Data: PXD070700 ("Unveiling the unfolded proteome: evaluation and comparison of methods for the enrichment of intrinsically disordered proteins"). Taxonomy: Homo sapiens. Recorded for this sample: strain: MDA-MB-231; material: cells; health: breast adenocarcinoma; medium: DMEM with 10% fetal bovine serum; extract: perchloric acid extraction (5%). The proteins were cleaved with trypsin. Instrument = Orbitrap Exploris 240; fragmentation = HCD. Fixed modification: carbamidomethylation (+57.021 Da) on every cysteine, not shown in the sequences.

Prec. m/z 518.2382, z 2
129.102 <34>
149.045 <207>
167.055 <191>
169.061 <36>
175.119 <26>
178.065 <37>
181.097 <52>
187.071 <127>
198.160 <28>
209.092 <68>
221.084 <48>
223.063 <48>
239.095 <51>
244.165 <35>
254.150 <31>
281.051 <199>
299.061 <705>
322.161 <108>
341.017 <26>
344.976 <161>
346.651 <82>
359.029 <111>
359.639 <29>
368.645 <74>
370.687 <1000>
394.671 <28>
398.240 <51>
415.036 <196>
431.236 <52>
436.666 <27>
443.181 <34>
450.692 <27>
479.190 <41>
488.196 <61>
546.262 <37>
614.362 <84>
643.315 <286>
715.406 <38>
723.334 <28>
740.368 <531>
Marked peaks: y1 (175.12); y5 (614.36); y6 (715.41)
Proposed peptide: CCTPQLTR
Probability correct: 90%
Competing matches: n/a
Mass error: -1.8 ppm | Intensity explained: 3% | Bonds covered: 3 of 7